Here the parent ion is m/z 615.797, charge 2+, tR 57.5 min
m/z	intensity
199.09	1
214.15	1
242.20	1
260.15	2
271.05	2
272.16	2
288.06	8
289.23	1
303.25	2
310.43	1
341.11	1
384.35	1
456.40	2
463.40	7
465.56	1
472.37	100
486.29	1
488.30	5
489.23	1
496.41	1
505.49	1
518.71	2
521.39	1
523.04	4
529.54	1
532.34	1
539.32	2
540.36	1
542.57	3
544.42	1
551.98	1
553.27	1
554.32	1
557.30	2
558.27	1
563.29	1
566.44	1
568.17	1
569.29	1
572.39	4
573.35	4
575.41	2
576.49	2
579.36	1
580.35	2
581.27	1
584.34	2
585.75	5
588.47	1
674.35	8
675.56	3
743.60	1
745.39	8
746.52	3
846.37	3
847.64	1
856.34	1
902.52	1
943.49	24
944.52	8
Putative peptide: WTPTAADNAAGR [secure, 99%]
PTMs: none | Molecular formula: C52H79N17O18 | Bond coverage: 6 of 11 | Observed mass: 1229.579 Da | Order not fixed by the main ion series: A6-D7, N8-R12
Peak assignments: {"488.30": "y5", "674.35": "y7 +AD", "745.39": "y8 +A", "846.37": "y9 +T", "943.49": "y10 +P", "472.37": "y10²⁺", "523.04": "y11²⁺ +T", "288.06": "b2 +WT", "463.40": "y10-H2O²⁺", "489.23": "y5 13C", "746.52": "y8 13C", "944.52": "y10 13C"}

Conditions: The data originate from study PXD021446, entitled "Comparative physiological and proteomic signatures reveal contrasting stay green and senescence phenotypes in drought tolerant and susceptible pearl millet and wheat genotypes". Species in the dataset: Triticum aestivum and [Pennisetum] glaucum subsp. monodii. The peptides come from proteins digested with trypsin. MS2 spectra: CID, acquired on LTQ Orbitrap Elite. The fragment scans are low resolution (about ±0.5 m/z).